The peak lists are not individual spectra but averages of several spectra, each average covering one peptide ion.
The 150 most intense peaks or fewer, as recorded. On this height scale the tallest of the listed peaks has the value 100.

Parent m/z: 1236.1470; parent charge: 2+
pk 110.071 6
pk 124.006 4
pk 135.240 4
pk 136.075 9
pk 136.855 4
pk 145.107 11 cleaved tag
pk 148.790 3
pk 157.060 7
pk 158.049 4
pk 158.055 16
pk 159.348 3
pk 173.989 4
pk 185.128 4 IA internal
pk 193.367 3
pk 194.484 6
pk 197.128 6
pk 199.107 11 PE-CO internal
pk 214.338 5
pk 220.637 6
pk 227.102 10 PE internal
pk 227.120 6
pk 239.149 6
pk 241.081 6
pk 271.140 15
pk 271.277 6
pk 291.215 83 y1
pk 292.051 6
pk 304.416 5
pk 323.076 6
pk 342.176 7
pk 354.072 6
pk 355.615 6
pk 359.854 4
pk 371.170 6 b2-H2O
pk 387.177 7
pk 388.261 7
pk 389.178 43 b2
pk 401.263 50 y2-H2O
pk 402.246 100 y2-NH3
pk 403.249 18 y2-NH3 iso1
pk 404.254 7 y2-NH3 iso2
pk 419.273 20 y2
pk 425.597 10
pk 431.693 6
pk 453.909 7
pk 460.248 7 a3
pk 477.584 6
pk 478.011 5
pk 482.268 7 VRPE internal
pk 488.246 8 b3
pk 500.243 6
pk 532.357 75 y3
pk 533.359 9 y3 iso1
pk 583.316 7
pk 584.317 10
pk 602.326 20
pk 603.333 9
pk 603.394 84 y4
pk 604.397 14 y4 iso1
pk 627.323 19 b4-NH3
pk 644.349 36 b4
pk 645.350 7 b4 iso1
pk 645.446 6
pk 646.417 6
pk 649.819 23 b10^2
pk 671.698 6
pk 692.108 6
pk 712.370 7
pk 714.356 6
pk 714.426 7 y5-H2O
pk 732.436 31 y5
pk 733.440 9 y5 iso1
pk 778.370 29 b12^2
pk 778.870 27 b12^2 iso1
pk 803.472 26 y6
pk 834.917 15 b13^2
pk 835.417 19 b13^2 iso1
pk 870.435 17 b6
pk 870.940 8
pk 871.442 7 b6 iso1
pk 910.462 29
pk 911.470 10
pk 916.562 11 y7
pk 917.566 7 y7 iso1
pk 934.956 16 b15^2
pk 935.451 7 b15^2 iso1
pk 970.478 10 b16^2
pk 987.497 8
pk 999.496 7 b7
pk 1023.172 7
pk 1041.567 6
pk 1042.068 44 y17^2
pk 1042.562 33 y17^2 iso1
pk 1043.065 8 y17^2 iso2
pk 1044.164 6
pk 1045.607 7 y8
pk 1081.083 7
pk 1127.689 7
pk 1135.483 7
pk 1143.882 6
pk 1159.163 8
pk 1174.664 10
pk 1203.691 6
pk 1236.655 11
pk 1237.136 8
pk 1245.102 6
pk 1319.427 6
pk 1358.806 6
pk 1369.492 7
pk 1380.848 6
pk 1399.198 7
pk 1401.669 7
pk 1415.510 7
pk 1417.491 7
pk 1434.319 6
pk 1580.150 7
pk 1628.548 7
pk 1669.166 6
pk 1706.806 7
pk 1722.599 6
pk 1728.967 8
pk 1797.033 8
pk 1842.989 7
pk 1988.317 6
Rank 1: [iTRAQ4plex]-EDVRPEEIADQELAEALQK[iTRAQ4plex] 0.99
Formula: C100[13C]6H175N27[15N]2O38; Bond coverage: 14 of 18

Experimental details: This one is from Plasmodium falciparum. Precursor fragmentation: HCD.